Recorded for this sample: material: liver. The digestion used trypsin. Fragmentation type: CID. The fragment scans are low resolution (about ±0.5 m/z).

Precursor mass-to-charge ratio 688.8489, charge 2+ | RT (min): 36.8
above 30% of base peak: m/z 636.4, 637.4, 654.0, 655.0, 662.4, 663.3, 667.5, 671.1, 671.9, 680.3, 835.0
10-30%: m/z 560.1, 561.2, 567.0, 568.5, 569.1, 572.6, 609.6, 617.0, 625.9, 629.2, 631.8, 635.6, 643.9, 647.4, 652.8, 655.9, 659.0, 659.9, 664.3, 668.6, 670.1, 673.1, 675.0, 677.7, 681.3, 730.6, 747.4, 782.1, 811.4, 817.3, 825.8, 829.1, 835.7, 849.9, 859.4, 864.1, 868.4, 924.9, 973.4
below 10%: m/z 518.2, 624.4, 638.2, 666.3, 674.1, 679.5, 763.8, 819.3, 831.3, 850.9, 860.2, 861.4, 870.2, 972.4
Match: [+57.0215]-RSGSDWILNGSK (very low, 20%); RSGSD[+57.0215]WILNGSK (very low, 20%); none of these (low, 60%)
Too few site-determining ions to place the modification firmly.
Peak annotations (top candidate):
- 518.2: y5
- 859.4: b7
- 860.2: b7 isotope
- 972.4: b8